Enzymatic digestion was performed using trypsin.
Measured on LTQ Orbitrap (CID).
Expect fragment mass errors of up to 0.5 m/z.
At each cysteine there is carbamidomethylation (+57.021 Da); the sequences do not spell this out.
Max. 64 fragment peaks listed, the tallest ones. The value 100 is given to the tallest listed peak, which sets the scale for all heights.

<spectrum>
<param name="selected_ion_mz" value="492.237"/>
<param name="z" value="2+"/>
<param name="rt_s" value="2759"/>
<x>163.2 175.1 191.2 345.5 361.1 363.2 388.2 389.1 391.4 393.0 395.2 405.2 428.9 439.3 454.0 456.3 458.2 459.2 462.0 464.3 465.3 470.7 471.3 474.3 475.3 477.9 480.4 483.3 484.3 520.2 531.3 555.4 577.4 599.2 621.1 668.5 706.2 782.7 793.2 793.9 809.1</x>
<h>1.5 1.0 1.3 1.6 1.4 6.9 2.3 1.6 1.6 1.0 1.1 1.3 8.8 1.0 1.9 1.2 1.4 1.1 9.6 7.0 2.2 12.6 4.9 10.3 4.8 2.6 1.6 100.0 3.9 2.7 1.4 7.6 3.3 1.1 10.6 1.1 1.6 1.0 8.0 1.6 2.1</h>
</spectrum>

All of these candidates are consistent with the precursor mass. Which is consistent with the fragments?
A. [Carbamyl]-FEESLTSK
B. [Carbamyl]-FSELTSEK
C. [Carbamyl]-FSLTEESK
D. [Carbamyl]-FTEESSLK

B
Matched b and y ions: 2 for A, 8 for B, 6 for C and 2 for D.

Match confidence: very likely, 90%
Peak identities: 363.2 = y3, 388.2 = y7-H2O++, 464.3 = y4, 465.3 = y4 iso1, 483.3 = precursor-H2O++, 520.2 = b4, 577.4 = y5, 621.1 = b5, 793.2 = y7